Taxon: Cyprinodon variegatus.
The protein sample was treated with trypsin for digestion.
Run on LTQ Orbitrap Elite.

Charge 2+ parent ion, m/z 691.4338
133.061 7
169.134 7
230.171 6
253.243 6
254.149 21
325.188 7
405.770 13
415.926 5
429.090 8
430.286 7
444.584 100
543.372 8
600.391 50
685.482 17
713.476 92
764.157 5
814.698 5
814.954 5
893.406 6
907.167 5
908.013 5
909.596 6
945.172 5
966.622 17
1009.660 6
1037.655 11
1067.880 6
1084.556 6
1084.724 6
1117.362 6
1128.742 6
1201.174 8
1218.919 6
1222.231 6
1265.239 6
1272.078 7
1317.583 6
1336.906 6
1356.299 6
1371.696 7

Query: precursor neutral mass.
Multiplying (m/z − 1.00728) by 2 gives a neutral mass of 1380.853 Da.

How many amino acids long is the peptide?
12 residues long.

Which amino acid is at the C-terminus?
N, that is, asparagine.

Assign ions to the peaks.
133.061 is y1 +N | 430.286 is b2 +(+229.16)-IS | 543.372 is b3 +L | 600.391 is b4 +G | 713.476 is b5 +L | 909.596 is b7 +PV | 966.622 is b8 +G | 1037.655 is b9 +A | 685.482 is a5 | 1009.660 is a9 | 254.149 is PVG internal | 325.188 is PVGA internal | 230.171 is intact tag

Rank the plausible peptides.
{"(+229.16)-ISLGLPVGAVIN": 0.99}

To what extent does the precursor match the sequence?
The theoretical value, m/z 691.4344, yields a relative error of -0.9 ppm.

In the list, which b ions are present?
b2, b3, b4, b5, b7, b8 and b9.

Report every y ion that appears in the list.
y1.

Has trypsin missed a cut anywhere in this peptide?
No missed sites.